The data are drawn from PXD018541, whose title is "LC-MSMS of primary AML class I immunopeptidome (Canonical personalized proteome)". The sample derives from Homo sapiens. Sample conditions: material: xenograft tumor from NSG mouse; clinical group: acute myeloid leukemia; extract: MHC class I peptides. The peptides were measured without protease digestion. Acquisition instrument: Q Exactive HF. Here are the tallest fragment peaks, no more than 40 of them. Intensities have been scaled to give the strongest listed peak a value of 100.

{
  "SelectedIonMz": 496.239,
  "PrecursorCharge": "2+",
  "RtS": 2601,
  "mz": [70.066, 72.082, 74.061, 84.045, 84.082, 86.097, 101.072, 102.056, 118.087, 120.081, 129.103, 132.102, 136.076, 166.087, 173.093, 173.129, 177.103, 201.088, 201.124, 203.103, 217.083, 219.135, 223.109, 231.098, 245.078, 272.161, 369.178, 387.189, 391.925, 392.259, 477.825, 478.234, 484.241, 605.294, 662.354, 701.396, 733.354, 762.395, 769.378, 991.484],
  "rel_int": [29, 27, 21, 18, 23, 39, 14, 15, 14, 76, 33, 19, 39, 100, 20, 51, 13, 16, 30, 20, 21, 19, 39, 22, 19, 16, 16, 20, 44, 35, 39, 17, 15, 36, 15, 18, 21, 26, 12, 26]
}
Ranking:
1. KEEPPSTGF | 0.99
Modified residues: none; Elemental formula: C44H66N10O16; Monoisotopic mass: 990.4658 Da; Intensity explained: 39%; Cleavages seen: 4 of 8; Source protein: von Willebrand factor A domain-containing protein 8 (VWA8, A3KMH1); Observed mass: 990.463 Da; Order not fixed by the main ion series: K1-E3, P5-T7
Assigned peaks: P immonium 70.066, T immonium 74.061, E-H2O immonium 84.045, K-NH3 immonium 84.082, E immonium 102.056, F immonium 120.081, y1 166.087, y2 223.109, b3-H2O 369.178, b3 387.189, b4 484.241, y6 605.294, b7 769.378